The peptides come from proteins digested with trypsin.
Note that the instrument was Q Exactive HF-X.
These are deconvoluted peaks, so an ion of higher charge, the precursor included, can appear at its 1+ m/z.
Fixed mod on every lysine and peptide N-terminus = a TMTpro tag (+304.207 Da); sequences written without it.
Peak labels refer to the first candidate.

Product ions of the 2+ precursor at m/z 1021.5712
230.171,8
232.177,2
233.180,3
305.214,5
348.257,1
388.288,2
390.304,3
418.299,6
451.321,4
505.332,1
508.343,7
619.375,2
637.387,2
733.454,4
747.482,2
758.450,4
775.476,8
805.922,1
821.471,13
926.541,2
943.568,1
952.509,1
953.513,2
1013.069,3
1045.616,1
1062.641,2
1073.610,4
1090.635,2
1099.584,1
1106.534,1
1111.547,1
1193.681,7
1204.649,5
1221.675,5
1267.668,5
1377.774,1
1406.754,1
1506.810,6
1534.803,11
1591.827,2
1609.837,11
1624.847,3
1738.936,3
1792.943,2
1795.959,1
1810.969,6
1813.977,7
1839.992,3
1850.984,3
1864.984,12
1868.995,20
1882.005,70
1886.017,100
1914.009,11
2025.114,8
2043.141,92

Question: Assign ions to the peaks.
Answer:
ion	m/z
y1	451.321
y2	508.343
y3	637.387
y5	821.471
y6	952.509
y7	1099.584
y9	1267.668
y12	1624.847
b1	418.299
b2	505.332
b3	619.375
b4	775.476
b6	943.568
b7	1090.635
b8	1221.675
b11	1534.803
b12	1591.827
y10-NH3	1406.754
b4-NH3	758.450
b6-NH3	926.541
b7-NH3	1073.610
b8-NH3	1204.649
a1	390.304
a4	747.482
a7	1062.641
a8	1193.681
a11	1506.810
parent-NH3²⁺	1013.069
intact tag	305.214
y6 13C	953.513

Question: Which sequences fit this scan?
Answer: ISNRPAFMPSEGK
Confidence: strong
Also possible: LSNRPAFMPSEGK (very weak)

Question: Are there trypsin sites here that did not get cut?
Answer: Missed cleavages: none.

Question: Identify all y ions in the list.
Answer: y1, y2, y3, y5, y6, y7, y9 and y12.

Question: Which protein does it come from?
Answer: Alpha-actinin-2 (ACTN2, P35609), residues 354 to 366; the same sequence is also encoded elsewhere (other genes: 1).